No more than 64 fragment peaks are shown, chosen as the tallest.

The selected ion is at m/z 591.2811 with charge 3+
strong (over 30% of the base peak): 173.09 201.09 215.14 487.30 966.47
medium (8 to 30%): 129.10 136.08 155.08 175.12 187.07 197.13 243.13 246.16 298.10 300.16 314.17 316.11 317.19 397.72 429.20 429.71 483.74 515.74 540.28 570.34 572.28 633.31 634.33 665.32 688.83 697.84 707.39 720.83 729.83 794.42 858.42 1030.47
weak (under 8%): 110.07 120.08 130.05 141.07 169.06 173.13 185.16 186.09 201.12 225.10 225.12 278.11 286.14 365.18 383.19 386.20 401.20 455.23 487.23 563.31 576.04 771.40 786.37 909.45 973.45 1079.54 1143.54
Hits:
1) AEIEGEIGDSHM(ox)GLAAR: very high
Elemental formula: C72H118N22O28S; Precursor mass error: +0.5 ppm
What each peak is: {"y1": 175.12, "y2": 246.16, "y3": 317.19, "y5": 487.30, "y6": 634.33, "y7": 771.40, "y7 2+": 386.20, "y8": 858.42, "y8 2+": 429.71, "y9": 973.45, "y9 2+": 487.23, "y10": 1030.47, "y10 2+": 515.74, "y11": 1143.54, "y11 2+": 572.28, "y13 2+": 665.32, "y14 2+": 729.83, "y15 2+": 786.37, "b2": 201.09, "b3": 314.17, "y6-CH4SO": 570.34, "y7-CH4SO": 707.39, "y8-CH4SO": 794.42, "y8-CH4SO 2+": 397.72, "y9-CH4SO": 909.45, "y9-CH4SO 2+": 455.23, "y10-CH4SO": 966.47, "y10-CH4SO 2+": 483.74, "y11-CH4SO 2+": 540.28, "y13-CH4SO 2+": 633.31, "y14-CH4SO 2+": 697.84, "y14-H2O 2+": 720.83, "a2": 173.09, "EG-H2O internal": 169.06, "EG internal": 187.07, "EI-CO internal": 215.14, "SH internal": 225.10, "EI-H2O internal": 225.12, "EI internal": 243.13, "IGD internal": 286.14, "EGE-H2O internal": 298.10, "IEG internal": 300.16, "EGE internal": 316.11, "EIEG internal": 429.20, "imm H": 110.07}

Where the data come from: The protease here was trypsin. MS2 spectra: HCD, acquired on Q Exactive.